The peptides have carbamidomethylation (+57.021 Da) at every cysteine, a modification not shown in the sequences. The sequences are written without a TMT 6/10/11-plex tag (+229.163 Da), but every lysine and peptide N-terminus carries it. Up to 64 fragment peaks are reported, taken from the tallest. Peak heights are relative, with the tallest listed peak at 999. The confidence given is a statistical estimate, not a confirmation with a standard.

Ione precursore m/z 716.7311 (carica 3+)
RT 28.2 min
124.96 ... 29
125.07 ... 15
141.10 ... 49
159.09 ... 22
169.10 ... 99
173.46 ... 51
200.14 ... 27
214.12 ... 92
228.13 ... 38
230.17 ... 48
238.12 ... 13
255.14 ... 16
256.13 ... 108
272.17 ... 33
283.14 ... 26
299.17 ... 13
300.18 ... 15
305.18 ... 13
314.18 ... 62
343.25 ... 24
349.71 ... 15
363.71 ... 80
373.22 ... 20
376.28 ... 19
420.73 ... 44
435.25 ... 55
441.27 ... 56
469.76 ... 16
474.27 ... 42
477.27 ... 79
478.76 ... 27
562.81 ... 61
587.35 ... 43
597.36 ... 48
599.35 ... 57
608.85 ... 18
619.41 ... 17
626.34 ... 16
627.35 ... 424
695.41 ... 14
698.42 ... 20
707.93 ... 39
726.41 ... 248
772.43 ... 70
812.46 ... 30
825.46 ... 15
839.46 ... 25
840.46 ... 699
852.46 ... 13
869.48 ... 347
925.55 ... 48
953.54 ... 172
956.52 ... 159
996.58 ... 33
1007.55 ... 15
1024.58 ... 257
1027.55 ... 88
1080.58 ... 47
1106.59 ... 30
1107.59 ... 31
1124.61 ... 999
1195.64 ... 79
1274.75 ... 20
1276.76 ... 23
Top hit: GPGWVNLAPASPGQLTTPR 0.99
Elemental formula: C94[13C]4H155N26[15N]O27
Calculated mass: 2147.1690 Da
Cleavages seen: 14 of 18
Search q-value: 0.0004
Measured neutral mass: 2147.171 Da
Ions assigned:
124.96 ... 29 <?>
125.07 ... 15 <?>
141.10 ... 49 <int. AP-CO>
159.09 ... 22 <immonium W>
169.10 ... 99 <int. AP>
173.46 ... 51 <?>
200.14 ... 27 <int. NL-CO>
214.12 ... 92 <int. VN>
228.13 ... 38 <int. NL>
230.17 ... 48 <tag ion>
238.12 ... 13 <int. PAS-H2O>
255.14 ... 16 <y2-NH3+>
256.13 ... 108 <int. PAS>
272.17 ... 33 <y2+>
283.14 ... 26 <int. PGQ>
299.17 ... 13 <int. NLA>
300.18 ... 15 <?>
305.18 ... 13 <?>
314.18 ... 62 <?>
343.25 ... 24 <?>
349.71 ... 15 <?>
363.71 ... 80 <?>
373.22 ... 20 <y3+>
376.28 ... 19 <?>
420.73 ... 44 <?>
435.25 ... 55 <y8++>
441.27 ... 56 <b3+>
469.76 ... 16 <y9-H2O++>
474.27 ... 42 <y4+>
477.27 ... 79 <?>
478.76 ... 27 <y9++>
562.81 ... 61 <y11++>
587.35 ... 43 <y5+>
597.36 ... 48 <?>
599.35 ... 57 <a4+>
608.85 ... 18 <?>
619.41 ... 17 <?>
626.34 ... 16 <?>
627.35 ... 424 <b4+>
695.41 ... 14 <?>
698.42 ... 20 <a5+>
707.93 ... 39 <?>
726.41 ... 248 <b5+>
772.43 ... 70 <y7+>
812.46 ... 30 <a6+>
825.46 ... 15 <?>
839.46 ... 25 <?>
840.46 ... 699 <b6+>
852.46 ... 13 <y8-NH3+>
869.48 ... 347 <y8+>
925.55 ... 48 <a7+>
953.54 ... 172 <b7+>
956.52 ... 159 <y9+>
996.58 ... 33 <a8+>
1007.55 ... 15 <b8-NH3+>
1024.58 ... 257 <b8+>
1027.55 ... 88 <y10+>
1080.58 ... 47 <?>
1106.59 ... 30 <y11-H2O+>
1107.59 ... 31 <y11-NH3+>
1124.61 ... 999 <y11+>
1195.64 ... 79 <y12+>
1274.75 ... 20 <?>
1276.76 ... 23 <?>

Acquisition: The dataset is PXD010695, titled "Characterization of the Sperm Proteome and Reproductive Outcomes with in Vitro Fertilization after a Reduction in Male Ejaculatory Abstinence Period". Organism: Homo sapiens. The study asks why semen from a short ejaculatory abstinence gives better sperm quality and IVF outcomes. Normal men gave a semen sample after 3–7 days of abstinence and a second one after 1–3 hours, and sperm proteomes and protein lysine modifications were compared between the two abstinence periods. The digesting enzyme was trypsin. Run on Orbitrap Fusion, fragmented with HCD.